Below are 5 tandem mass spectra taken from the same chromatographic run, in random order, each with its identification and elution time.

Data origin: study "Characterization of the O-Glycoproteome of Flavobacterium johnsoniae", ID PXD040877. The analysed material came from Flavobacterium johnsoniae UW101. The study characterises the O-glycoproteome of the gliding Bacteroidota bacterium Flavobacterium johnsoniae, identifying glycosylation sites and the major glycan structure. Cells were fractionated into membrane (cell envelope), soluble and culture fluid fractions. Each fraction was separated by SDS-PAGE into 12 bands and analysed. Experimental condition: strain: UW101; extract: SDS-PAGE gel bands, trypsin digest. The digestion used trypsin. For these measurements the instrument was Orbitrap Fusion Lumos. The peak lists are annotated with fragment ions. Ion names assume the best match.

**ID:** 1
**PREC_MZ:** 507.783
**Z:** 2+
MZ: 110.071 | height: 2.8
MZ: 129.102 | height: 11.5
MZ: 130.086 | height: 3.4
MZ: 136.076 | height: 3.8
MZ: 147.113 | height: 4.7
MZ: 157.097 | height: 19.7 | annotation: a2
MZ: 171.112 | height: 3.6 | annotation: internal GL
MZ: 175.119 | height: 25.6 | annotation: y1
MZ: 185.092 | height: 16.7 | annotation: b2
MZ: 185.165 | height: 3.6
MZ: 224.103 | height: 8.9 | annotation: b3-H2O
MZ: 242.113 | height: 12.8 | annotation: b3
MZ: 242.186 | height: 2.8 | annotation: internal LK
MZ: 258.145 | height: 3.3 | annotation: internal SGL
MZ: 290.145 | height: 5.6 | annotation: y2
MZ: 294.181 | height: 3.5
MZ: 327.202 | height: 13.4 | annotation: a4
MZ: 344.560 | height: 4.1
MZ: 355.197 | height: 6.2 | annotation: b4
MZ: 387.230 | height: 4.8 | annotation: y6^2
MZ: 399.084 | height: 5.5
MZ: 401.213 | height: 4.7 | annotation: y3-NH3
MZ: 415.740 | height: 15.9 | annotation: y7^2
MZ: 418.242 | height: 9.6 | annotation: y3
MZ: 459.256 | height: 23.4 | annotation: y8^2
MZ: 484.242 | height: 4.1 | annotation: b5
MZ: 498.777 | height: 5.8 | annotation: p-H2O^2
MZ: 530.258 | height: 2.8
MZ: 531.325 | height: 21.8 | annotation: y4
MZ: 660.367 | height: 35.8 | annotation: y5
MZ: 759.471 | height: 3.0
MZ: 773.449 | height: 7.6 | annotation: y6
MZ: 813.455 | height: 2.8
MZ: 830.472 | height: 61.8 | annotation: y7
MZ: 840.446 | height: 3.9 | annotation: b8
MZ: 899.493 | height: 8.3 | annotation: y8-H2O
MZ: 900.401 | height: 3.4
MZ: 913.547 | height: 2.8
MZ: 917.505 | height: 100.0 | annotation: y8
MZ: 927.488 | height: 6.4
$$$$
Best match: PSGLELKDR, 99%
Recorded at 21.3 min

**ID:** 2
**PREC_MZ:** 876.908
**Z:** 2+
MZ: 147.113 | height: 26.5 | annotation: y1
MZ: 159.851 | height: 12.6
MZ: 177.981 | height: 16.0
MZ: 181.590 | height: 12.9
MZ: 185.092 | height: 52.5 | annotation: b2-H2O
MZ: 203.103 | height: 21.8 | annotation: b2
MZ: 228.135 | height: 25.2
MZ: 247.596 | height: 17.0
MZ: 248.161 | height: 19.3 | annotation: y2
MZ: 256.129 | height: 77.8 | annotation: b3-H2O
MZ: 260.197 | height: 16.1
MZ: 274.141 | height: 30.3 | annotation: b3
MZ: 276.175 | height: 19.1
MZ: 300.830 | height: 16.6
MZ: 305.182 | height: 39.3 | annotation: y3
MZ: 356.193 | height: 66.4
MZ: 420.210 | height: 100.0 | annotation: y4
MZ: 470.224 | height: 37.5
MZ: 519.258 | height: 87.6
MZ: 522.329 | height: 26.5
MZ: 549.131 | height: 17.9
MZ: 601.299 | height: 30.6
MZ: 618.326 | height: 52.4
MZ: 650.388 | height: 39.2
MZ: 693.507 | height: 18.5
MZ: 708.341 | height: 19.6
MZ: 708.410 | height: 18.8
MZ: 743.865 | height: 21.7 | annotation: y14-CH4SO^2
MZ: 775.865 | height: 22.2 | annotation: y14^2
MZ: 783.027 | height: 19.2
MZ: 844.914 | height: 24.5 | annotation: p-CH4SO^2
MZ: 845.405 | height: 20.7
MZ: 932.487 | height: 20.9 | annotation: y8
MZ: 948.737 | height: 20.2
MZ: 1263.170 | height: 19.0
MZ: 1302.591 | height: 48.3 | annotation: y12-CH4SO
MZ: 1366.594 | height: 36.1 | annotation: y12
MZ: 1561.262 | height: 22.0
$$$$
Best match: TTAIDM[+15.9949]GDHYLVN[+0.9840]GTK, 99%
Recorded at 27.4 min

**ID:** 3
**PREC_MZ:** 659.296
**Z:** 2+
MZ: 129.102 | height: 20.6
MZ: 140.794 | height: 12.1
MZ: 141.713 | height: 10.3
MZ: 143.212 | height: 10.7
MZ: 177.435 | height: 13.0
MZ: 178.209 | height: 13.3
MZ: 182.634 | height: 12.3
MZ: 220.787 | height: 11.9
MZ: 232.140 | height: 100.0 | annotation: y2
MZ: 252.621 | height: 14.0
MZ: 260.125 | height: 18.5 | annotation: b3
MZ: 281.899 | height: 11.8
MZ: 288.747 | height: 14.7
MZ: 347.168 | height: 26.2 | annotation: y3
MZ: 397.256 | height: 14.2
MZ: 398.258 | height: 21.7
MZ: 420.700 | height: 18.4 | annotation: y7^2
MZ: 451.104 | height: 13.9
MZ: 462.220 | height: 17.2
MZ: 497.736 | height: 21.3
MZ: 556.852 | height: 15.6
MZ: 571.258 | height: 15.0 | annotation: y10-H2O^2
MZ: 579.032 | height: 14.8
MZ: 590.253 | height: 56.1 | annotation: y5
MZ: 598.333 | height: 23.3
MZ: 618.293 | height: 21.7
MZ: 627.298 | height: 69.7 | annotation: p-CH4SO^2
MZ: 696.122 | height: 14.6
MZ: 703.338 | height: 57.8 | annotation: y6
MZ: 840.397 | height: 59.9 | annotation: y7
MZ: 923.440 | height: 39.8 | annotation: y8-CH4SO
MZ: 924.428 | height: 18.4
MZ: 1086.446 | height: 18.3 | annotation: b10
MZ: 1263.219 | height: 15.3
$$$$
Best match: TGTAM[+15.9949]HINEN[+0.9840]GR, 99%
Recorded at 20.3 min

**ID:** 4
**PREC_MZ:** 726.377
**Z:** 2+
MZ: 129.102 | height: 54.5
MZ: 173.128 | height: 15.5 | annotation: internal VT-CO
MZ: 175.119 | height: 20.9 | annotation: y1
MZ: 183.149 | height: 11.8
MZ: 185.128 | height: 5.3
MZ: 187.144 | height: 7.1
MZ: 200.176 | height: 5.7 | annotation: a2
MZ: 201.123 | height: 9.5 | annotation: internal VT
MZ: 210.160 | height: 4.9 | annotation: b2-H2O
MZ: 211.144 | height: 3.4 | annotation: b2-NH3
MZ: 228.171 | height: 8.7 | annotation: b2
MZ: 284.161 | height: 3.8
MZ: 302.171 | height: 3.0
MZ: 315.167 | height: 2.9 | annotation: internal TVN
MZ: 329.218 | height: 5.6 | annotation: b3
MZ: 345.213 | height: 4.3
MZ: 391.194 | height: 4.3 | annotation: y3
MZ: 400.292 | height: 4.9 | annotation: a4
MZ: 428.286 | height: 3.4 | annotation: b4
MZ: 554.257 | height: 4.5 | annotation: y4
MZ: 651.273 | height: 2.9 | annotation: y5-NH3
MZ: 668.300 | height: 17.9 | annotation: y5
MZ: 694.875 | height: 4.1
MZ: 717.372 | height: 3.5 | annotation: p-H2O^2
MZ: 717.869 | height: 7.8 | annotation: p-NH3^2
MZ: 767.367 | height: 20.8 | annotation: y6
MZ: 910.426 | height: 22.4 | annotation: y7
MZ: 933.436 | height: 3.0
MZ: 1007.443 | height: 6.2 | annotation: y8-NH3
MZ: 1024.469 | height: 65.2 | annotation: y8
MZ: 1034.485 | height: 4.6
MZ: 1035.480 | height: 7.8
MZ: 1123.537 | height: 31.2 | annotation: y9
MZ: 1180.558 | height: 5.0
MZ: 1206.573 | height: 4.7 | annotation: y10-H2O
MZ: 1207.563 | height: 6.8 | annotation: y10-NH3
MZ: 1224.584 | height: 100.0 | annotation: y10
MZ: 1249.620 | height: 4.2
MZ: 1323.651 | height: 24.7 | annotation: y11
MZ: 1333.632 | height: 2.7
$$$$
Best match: KVTVNE[+14.0157]VNYTDR, 90%
Recorded at 24.2 min

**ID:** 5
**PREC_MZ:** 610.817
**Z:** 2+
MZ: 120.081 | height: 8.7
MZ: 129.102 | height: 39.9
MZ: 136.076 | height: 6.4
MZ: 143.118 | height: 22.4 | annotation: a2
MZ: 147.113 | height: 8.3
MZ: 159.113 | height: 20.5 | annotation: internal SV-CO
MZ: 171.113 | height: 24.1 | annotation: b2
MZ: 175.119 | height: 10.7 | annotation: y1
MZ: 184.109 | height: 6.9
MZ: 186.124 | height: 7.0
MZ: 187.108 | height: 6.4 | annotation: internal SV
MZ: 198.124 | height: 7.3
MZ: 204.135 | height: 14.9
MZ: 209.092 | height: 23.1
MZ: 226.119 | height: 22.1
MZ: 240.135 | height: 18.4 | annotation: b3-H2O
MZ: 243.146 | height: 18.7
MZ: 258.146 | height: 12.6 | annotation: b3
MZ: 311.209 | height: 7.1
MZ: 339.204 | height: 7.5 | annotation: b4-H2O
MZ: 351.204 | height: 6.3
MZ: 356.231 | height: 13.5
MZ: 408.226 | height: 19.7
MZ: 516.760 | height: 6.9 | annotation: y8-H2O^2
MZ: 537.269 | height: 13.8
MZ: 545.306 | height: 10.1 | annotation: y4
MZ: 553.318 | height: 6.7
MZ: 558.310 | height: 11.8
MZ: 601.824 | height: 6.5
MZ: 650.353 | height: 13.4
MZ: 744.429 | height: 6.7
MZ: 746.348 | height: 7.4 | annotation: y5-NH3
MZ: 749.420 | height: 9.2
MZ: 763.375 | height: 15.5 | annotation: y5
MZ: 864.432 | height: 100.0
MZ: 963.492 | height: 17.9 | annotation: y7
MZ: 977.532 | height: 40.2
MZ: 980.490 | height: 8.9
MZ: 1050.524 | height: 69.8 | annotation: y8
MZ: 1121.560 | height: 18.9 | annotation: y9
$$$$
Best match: VASVTW[+31.9898]EQIR, 90%
Recorded at 29.1 min